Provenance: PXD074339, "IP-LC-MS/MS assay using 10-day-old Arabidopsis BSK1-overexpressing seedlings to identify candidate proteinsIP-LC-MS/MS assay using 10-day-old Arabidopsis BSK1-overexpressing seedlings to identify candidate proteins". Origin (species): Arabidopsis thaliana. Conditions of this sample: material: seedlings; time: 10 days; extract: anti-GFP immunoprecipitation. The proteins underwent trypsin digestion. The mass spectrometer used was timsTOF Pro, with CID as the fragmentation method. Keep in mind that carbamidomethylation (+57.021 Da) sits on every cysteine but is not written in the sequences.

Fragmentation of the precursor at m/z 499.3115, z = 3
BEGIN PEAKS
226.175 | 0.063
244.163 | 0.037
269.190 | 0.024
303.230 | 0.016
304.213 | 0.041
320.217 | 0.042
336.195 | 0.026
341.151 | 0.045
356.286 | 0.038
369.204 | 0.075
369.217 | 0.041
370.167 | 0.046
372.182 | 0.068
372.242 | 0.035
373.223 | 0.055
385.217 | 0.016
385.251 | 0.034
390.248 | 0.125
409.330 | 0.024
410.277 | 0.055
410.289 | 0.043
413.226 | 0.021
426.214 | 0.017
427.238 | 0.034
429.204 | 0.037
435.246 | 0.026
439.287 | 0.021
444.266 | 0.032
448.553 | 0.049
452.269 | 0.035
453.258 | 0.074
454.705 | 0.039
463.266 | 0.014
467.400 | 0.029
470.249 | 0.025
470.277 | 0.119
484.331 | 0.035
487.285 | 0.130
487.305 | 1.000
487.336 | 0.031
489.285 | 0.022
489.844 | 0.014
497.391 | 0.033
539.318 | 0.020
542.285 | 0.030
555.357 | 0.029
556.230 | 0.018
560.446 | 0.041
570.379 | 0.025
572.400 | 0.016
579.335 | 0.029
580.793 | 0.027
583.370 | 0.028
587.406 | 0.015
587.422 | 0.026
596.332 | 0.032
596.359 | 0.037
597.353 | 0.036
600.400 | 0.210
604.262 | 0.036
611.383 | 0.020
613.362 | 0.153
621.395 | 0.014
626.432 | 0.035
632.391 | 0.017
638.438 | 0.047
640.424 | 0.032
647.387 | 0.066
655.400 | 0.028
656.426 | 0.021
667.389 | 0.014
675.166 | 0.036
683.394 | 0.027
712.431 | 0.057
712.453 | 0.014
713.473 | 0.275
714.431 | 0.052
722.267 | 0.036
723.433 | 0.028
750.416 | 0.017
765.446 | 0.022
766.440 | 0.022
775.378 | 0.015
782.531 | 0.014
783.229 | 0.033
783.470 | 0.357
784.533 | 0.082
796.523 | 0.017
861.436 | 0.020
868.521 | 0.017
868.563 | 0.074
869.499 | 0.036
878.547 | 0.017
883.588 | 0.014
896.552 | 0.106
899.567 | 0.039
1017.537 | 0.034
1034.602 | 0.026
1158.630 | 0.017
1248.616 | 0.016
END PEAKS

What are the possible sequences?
{"KILEEVAIIPSKR": 0.99}

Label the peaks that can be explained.
  487.31 y(4)
  783.47 b(7)
  713.47 y(6)
  613.36 b(5)
  390.25 y(3)
  470.28 y(4)-NH3
  896.55 b(8)
  868.56 a(8)
  372.18 int. LEE
  712.43 b(6)
  373.22 y(3)-NH3
  429.20 int. EEVA
  372.24 y(3)-H2O
  596.33 b(5)-NH3
  583.37 y(5)-NH3
  766.44 b(7)-NH3
  878.55 b(8)-H2O
  883.59 y(8)